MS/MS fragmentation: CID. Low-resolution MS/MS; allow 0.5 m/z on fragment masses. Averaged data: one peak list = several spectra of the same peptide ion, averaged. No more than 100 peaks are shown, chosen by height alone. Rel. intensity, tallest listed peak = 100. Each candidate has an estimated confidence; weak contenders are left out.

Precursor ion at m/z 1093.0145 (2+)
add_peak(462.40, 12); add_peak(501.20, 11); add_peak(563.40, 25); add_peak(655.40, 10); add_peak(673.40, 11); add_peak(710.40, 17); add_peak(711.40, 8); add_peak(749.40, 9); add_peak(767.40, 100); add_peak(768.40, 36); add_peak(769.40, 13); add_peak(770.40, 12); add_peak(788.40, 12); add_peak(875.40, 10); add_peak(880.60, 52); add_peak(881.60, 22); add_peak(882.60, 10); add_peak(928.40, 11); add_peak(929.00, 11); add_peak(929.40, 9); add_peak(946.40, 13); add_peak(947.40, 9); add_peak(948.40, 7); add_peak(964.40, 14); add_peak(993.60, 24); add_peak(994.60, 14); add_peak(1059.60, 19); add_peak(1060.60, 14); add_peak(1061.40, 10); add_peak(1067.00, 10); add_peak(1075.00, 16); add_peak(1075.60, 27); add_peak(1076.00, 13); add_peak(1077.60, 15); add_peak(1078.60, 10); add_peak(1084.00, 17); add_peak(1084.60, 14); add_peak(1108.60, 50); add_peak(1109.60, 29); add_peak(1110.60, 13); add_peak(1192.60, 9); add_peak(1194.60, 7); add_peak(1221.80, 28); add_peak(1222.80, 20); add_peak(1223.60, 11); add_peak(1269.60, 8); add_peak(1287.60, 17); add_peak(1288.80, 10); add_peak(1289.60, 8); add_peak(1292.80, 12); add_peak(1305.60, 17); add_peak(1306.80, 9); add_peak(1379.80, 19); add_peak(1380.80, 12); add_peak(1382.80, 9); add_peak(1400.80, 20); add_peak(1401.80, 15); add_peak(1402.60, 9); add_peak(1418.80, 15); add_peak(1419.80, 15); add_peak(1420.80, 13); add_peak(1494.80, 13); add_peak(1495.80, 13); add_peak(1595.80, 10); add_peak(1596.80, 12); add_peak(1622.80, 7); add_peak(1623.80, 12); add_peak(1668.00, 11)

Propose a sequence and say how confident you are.
- EELM[+15.9949]ATDSAIDILGFTGEEK	0.99

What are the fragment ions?
m/z 462.40: y4
m/z 501.20: b4-H2O
m/z 563.40: y5
m/z 673.40: b6-H2O
m/z 710.40: y6
m/z 711.40: y6 13C
m/z 749.40: y7-H2O
m/z 767.40: y7
m/z 768.40: y7 13C
m/z 788.40: b7-H2O
m/z 875.40: b8-H2O
m/z 880.60: y8
m/z 881.60: y8 13C
m/z 946.40: b9-H2O
m/z 947.40: b9-H2O 13C
m/z 964.40: b9
m/z 993.60: y9
m/z 994.60: y9 13C
m/z 1059.60: b10-H2O
m/z 1060.60: b10-H2O 13C
m/z 1077.60: b10
m/z 1078.60: b10 13C
m/z 1084.00: prec-H2O 2+
m/z 1108.60: y10
m/z 1109.60: y10 13C
m/z 1192.60: b11
m/z 1221.80: y11
m/z 1222.80: y11 13C
m/z 1287.60: b12-H2O
m/z 1292.80: y12
m/z 1305.60: b12
m/z 1379.80: y13
m/z 1380.80: y13 13C
m/z 1400.80: b13-H2O
m/z 1401.80: b13-H2O 13C
m/z 1418.80: b13
m/z 1419.80: b13 13C
m/z 1494.80: y14
m/z 1495.80: y14 13C
m/z 1595.80: y15
m/z 1596.80: y15 13C
m/z 1622.80: b15

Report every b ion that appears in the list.
b9, b10, b11, b12, b13 and b15.

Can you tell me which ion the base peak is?
The signal at m/z 767.40 corresponds to y7, namely the last 7 residues (GFTGEEK), charge 1+.

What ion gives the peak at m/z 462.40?
The peak at m/z 462.40 is y4: the last 4 residues (GEEK), charge 1+.